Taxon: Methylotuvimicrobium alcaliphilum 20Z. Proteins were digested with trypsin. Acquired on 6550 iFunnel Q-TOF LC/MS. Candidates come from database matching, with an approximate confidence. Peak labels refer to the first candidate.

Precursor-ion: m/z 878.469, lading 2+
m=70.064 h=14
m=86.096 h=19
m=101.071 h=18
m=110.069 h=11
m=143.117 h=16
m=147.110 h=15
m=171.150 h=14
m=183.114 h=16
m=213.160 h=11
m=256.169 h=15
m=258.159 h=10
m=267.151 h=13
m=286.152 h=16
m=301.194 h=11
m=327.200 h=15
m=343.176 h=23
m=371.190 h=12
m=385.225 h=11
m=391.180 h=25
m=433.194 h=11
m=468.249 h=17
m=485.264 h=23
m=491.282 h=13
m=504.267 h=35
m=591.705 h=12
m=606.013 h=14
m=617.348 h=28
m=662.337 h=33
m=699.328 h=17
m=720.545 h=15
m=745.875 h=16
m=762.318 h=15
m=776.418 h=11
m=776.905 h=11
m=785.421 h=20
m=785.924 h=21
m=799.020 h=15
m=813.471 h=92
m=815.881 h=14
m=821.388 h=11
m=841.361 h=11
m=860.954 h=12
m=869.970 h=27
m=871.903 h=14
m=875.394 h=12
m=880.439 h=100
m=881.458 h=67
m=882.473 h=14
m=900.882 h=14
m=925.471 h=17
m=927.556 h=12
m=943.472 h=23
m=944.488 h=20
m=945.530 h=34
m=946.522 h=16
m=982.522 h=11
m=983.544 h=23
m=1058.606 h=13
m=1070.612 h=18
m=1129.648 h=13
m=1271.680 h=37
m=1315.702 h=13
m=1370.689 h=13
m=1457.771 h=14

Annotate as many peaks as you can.
y1 (147.110), y3 (391.180), y4 (504.267), y5 (617.348), y7 (813.471), y10 (1070.612), y12 (1271.680), y15++ (785.421), b5 (485.264), b10 (943.472), y15-H2O++ (776.418), y15-NH3++ (776.905), b5-NH3 (468.249), b10-H2O (925.471), prec-NH3++ (869.970), immonium P (70.064), immonium L/I (86.096), y15++ isotope (785.924)

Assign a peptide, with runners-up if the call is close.
SVLNASNSGIPVILDEK, 0.90
Probable second peptide in the scan: VVGADGEALGIISIDEAK [z=2] - b4 (327.200), y6 (662.337), b8 (699.328), b11 (982.522), y10 (1058.606), y11 (1129.648), y13 (1315.702)